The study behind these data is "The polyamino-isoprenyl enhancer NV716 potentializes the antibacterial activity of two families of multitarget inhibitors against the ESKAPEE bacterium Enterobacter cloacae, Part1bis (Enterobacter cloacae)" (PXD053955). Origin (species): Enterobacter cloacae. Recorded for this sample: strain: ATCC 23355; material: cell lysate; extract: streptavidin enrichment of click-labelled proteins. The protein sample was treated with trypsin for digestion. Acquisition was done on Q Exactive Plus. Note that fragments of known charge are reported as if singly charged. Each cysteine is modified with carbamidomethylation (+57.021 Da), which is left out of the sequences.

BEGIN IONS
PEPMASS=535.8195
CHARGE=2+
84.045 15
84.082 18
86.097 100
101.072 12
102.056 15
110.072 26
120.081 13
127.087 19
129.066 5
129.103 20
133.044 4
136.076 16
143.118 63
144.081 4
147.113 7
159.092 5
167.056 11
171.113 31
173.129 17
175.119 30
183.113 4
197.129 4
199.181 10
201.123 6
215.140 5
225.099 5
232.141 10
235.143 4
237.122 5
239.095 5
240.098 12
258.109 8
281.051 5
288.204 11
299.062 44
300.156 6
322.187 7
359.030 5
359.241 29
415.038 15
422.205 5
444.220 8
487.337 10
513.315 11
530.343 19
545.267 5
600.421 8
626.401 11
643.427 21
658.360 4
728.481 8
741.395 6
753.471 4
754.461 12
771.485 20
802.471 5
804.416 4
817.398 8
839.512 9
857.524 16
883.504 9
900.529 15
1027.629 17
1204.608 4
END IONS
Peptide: GLEQLK[Carbamyl]AIR
Match probability: 0.90
Close rivals: none found
Share of listed intensity explained: 52%; Neutral mass: 1069.624 Da; Residues the ladder does not order: G1-L2
Marked peaks: 84.045: immonium E-H2O, 86.097: immonium L/I, 101.072: immonium Q, 102.056: immonium E, 143.118: a2, 171.113: b2, 175.119: y1, 240.098: int(EQ-H2O), 258.109: int(EQ), 288.204: y2, 300.156: b3, 359.241: y3, 513.315: y4-NH3, 530.343: y4, 626.401: y5-NH3, 643.427: y5, 754.461: y6-NH3, 771.485: y6, 883.504: y7-NH3, 900.529: y7